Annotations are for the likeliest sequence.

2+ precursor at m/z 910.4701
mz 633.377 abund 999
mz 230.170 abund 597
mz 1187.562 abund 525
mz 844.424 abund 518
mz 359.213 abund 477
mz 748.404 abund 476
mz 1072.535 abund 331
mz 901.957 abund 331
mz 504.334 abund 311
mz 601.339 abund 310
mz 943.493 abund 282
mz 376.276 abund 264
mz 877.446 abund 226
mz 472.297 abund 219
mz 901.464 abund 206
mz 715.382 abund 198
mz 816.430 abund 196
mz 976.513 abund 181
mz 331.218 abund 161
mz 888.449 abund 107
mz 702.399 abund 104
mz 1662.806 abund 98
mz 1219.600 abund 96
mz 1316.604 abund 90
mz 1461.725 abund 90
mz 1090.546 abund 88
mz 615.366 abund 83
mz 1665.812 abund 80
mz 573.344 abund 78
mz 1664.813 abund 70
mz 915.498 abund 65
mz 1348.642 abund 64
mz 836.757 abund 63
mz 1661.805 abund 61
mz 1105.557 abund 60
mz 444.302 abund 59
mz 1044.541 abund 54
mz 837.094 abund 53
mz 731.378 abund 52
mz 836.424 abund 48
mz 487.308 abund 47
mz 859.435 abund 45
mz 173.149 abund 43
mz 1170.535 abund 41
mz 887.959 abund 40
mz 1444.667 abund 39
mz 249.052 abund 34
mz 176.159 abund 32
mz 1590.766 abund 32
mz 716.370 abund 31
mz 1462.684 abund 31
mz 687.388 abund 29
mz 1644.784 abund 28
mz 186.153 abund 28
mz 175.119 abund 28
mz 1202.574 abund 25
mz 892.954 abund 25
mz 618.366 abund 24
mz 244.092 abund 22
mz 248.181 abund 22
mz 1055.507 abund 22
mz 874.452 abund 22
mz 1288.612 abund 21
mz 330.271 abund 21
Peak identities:
- 376.276: y1 +K[TMT6plex]
- 504.334: y2 +Q
- 633.377: y3 +E
- 748.404: y4 +N[Deamidated]
- 877.446: y5 +E
- 976.513: y6 +V
- 1105.557: y7 +E
- 1219.600: y8 +N
- 1348.642: y9 +E
- 1461.725: y10 +L
- 359.213: b1 +[TMT6plex]-E
- 472.297: b2 +L
- 601.339: b3 +E
- 715.382: b4 +N
- 844.424: b5 +E
- 943.493: b6 +V
- 1072.535: b7 +E
- 1187.562: b8 +N[Deamidated]
- 1316.604: b9 +E
- 1444.667: b10 +Q
- 487.308: y2-NH3
- 615.366: y3-H2O
- 859.435: y5-H2O
- 1202.574: y8-NH3
- 1055.507: b7-NH3
- 1170.535: b8-NH3
- 331.218: a1
- 444.302: a2
- 573.344: a3
- 687.388: a4
- 816.430: a5
- 915.498: a6
- 1044.541: a7
- 1288.612: a9
- 901.464: parent-H2O++
- 901.957: parent-NH3++
- 244.092: internal EN
- 230.170: cleaved tag
Top candidate: [TMT6plex]-ELENEVEN[Deamidated]EQK[TMT6plex], 99%
Modified residues: a TMT 6/10/11-plex tag on the N-terminus, deamidation on N8 and a TMT 6/10/11-plex tag on K11
Calculated monoisotopic mass: 1818.9253 Da
Mass error: +0.2 ppm
Share of listed intensity explained: 86%
Bond coverage: 10 of 10
Order not shown by the fragments: none

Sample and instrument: Taxon: Mus musculus. The sample: strain: C57BL/6J; material: quadriceps muscle; extract: TiO2 phosphopeptide enrichment (acetyl-lysine flow-through); sex: male; mixed groups: young, aged, aged + Corylin, pooled reference. Protein digestion was performed with trypsin. The peptides were measured on Orbitrap Fusion Lumos.